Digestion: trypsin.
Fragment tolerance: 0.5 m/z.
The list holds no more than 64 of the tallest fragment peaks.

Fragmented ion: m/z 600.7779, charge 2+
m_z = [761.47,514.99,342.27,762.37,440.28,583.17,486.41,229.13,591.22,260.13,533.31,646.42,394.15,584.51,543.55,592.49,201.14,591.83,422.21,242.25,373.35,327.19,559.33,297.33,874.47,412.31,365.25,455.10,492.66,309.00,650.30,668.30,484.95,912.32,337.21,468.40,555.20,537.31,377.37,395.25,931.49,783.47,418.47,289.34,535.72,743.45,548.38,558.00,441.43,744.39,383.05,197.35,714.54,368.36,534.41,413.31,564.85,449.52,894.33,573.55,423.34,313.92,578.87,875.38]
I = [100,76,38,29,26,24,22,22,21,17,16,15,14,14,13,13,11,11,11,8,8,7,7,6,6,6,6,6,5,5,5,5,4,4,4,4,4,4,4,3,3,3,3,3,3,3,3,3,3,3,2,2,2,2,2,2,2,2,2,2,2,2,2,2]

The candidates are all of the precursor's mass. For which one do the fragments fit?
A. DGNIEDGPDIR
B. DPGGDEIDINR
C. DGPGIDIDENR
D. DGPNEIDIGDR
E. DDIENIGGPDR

(C)
Matching b and y ions: 2 for A, 6 for B, 15 for C, 3 for D and 1 for E.

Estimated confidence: 0.99
Explained peaks: 761.47 (y6) | 514.99 (y9++) | 762.37 (y6 M+1) | 440.28 (b5) | 533.31 (y4) | 646.42 (y5) | 543.55 (y10++) | 591.83 (precursor-H2O++) | 422.21 (b5-H2O) | 242.25 (a3) | 327.19 (b4) | 874.47 (y7) | 412.31 (a5) | 650.30 (b7-H2O) | 668.30 (b7) | 537.31 (b6-H2O) | 931.49 (y8) | 783.47 (b8) | 289.34 (y2) | 743.45 (y6-H2O) | 441.43 (b5 M+1) | 534.41 (y4 M+1) | 423.34 (b5-H2O M+1) | 875.38 (y7 M+1)